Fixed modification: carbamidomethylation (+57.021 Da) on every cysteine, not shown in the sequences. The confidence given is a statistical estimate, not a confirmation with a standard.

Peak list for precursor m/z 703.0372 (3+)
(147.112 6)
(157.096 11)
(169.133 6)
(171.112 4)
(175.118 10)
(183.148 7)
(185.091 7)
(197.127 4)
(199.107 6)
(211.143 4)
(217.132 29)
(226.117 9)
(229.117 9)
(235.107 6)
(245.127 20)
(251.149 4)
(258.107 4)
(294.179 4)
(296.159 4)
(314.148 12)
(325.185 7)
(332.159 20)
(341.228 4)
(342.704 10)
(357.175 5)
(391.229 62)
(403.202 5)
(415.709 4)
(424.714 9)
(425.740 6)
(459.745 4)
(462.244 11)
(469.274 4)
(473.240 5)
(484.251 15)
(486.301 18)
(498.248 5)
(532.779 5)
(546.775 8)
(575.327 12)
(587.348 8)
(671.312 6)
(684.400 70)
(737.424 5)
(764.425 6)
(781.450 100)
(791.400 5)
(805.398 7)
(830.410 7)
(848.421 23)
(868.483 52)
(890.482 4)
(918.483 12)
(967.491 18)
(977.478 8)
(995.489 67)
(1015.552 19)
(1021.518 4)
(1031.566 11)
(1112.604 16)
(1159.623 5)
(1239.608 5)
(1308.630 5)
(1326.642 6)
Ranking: {"PQVHLESGFPFSPPTPTLR": "99%"}
Molecular formula: C98H147N25O27
Monoisotopic mass: 2106.0898 Da
Error: -0.0 ppm
Bonds covered: 14 of 18
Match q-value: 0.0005
Protein: Bryoporin-like (LOC115571286, A0A671XID9)
Protein positions: 34-52
Species: Sparus aurata
Precursor neutral mass: 2106.090 Da
Annotated peaks: int(SP-CO) at 157.096, int(PT-CO) at 171.112, y1 at 175.118, int(SP) at 185.091, int(PT) at 199.107, int(FP-CO) at 217.132, b2 at 226.117, int(FS) at 235.107, int(FP) at 245.127, int(HL) at 251.149, y5 2+ at 294.179, int(PPT) at 296.159, int(PFS-H2O) at 314.148, b3 at 325.185, int(PFS) at 332.159, y6 2+ at 342.704, y7 2+ at 391.229, b8-H2O 2+ at 415.709, b8 2+ at 424.714, y8-H2O 2+ at 425.740, b4 at 462.244, y4-NH3 at 469.274, y4 at 486.301, b9 2+ at 498.248, b10 2+ at 546.775, b5 at 575.327, y5 at 587.348, y6 at 684.400, y7-NH3 at 764.425, y7 at 781.450, b7 at 791.400, b8-H2O at 830.410, b8 at 848.421, y8 at 868.483, a9 at 967.491, b9-H2O at 977.478, b9 at 995.489, y9 at 1015.552, y10 at 1112.604, b11 at 1239.608, b12-H2O at 1308.630, b12 at 1326.642

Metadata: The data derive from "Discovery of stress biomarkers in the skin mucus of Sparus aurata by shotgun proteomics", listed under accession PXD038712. The material is from Sparus aurata. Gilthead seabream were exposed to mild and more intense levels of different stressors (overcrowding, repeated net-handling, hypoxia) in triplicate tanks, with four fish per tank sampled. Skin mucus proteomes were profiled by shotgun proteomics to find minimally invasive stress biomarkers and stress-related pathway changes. Sample conditions: material: skin mucus; treatment: hypoxia. Protease used: trypsin. Data were collected on Q Exactive.